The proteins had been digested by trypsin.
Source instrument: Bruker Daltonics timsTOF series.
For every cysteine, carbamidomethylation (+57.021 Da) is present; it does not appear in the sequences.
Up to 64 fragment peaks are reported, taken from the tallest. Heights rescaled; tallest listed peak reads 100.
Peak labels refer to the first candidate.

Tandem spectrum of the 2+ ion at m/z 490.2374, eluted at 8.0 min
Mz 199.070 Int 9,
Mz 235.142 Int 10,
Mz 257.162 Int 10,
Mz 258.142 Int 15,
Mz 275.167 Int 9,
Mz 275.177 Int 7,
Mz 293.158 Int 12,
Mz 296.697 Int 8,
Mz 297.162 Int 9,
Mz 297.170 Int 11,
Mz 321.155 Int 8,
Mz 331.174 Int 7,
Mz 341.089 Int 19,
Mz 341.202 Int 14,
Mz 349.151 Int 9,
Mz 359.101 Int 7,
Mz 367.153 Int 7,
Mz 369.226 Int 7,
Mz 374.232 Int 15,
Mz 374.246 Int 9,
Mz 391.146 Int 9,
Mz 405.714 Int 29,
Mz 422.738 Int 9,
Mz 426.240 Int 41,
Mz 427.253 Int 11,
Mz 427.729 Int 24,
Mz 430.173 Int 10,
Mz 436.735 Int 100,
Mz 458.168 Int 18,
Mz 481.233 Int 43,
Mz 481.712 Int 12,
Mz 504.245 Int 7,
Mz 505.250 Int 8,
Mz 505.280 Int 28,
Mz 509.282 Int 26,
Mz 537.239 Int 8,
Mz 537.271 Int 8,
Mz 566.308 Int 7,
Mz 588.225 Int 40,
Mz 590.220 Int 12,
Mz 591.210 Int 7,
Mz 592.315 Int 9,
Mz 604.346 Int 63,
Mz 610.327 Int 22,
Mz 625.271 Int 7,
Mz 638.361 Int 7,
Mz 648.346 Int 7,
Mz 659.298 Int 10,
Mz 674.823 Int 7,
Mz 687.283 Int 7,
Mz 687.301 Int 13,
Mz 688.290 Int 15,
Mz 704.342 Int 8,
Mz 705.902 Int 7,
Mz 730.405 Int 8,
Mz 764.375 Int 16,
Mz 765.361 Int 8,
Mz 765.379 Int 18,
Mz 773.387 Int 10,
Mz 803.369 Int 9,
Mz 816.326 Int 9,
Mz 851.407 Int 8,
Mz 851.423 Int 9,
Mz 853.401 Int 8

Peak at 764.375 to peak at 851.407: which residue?
Gap of 87.032 observed, consistent with residue mass 87.032 for serine (S).

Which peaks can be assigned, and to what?
275.167	y(2)+ +QK
374.232	y(3)+ +V
505.280	y(4)+ +M
604.346	y(5)+ +V
764.375	y(6)+ +C
851.407	y(7)+ +S
258.142	y(2)-NH3+
199.070	b(2)-NH3+
359.101	b(3)-NH3+
458.168	b(4)-NH3+
588.225	b(5)-H2O+
687.301	b(6)-H2O+
816.326	b(7)-NH3+
481.233	precursor-H2O++
391.146	int. CVM

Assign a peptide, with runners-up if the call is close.
QSCVMVQK
Confidence: near certain

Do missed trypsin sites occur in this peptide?
No missed cleavages.

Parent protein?
Unconventional myosin-Vc (MYO5C, Q9NQX4), residues 758 to 765.

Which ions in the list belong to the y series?
y2, y3, y4, y5, y6 and y7.